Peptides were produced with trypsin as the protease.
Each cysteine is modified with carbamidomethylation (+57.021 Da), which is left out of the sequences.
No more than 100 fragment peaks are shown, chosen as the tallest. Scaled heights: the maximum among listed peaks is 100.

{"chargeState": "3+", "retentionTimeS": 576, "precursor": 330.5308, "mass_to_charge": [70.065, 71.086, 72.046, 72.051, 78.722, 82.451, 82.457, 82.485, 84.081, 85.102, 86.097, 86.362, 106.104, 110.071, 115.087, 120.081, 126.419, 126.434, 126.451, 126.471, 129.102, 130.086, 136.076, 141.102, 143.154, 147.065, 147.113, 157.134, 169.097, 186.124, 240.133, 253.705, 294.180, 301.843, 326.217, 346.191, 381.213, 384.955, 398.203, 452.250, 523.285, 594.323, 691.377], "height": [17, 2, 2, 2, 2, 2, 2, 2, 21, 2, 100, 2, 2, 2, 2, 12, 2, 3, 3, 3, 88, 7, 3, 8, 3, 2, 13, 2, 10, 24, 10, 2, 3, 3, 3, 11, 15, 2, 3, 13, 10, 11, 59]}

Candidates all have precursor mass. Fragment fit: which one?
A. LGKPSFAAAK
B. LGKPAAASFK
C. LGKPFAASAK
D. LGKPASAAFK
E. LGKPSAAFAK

Choice B, LGKPAAASFK. For the b and y ions, the match counts are 4 for A, 8 for B, 4 for C, 6 for D and 4 for E.

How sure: very high, 99%
Fragment matches:
P immonium 70.065
K-NH3 immonium 84.081
L/I immonium 86.097
F immonium 120.081
y1-H2O 129.102
y1-NH3 130.086
b3-H2O 2+ 141.102
y1 147.113
internal PA 169.097
internal GK 186.124
internal PAA 240.133
y2 294.180
y7 2+ 346.191
y3 381.213
internal PAAAS 398.203
y4 452.250
y5 523.285
y6 594.323
y7 691.377